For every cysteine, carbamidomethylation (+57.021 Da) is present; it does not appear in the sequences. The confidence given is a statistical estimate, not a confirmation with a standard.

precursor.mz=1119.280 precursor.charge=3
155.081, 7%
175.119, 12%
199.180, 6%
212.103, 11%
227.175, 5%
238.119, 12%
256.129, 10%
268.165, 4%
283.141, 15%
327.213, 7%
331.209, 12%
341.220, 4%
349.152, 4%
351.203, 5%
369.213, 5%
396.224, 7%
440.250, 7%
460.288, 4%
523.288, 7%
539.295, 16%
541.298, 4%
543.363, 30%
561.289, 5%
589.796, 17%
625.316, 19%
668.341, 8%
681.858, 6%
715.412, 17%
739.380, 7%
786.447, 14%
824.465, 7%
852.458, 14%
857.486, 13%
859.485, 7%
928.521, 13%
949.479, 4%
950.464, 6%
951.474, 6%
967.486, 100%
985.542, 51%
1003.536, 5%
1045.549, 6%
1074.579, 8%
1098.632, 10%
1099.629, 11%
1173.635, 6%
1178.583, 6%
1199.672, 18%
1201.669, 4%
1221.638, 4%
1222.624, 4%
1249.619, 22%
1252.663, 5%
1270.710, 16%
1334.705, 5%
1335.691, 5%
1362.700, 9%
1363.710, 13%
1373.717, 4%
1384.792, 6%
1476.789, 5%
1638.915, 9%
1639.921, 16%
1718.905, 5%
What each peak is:
155.081,int PG
175.119,y1
199.180,int LL-CO
212.103,int PGG
227.175,int LL
238.119,int PGT-H2O
256.129,int PGT
268.165,int GIP
283.141,int PGGA
327.213,b3
331.209,y3
369.213,int PGTL
396.224,int PGGAL
440.250,int PGTLA
539.295,b5
541.298,y12-NH3++
543.363,y5
561.289,b11++
589.796,b12++
625.316,b13++
668.341,b6
681.858,b14++
715.412,y7
739.380,b7
786.447,y8
824.465,a8
852.458,b8
857.486,y9
928.521,y10
949.479,b9-H2O
950.464,b9-NH3
951.474,b9-NH3 M+1
967.486,b9
985.542,y11
1098.632,y12
1099.629,y12 M+1
1178.583,b12
1199.672,y13
1249.619,b13
1270.710,y14
1334.705,a14
1362.700,b14
1363.710,b14 M+1
1638.915,y18
1639.921,y18 M+1
Putative peptide: RGIPDEAIDPGGALLLEPGTLATLGAAAGDLVGVR
Probability: 0.99
Molecular formula: C147H247N41O48 | Theoretical neutral mass: 3354.8147 Da | Backbone bonds with an ion: 22 of 34 | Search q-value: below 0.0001 | Observed mass: 3354.818 Da | Residues whose order the peaks leave open: R1-I3, P4-D5, P10-G11, L15-E17, P18-L21, G29-D30, L31-V32, G33-V34

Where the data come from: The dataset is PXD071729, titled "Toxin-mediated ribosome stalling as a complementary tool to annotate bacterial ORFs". Species sampled: Mycobacterium tuberculosis H37Rv. Digestion enzyme: trypsin. Run on Orbitrap Eclipse.